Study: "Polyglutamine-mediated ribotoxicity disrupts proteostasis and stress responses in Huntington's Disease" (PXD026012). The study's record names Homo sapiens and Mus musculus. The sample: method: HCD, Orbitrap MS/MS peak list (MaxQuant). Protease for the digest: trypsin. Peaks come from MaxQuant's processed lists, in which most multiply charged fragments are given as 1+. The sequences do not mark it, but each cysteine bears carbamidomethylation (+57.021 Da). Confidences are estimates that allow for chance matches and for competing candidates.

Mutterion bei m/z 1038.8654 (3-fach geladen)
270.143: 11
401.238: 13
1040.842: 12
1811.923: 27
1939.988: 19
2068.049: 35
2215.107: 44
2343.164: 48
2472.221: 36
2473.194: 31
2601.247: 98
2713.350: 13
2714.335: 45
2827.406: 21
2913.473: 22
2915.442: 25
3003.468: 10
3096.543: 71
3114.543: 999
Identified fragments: parent = 3114.543; y22 = 2601.247; y20 = 2343.164; y23 = 2714.335; y19 = 2215.107; y21 = 2472.221; y18 = 2068.049; y16 = 1811.923; y24 = 2827.406; y17 = 1939.988; b4 = 401.238; b3-H2O = 270.143
Peptide candidates: {"ISSLLEEQFQQGK(cr)LLACIASRPGQCGR": "30%", "other": "70%"}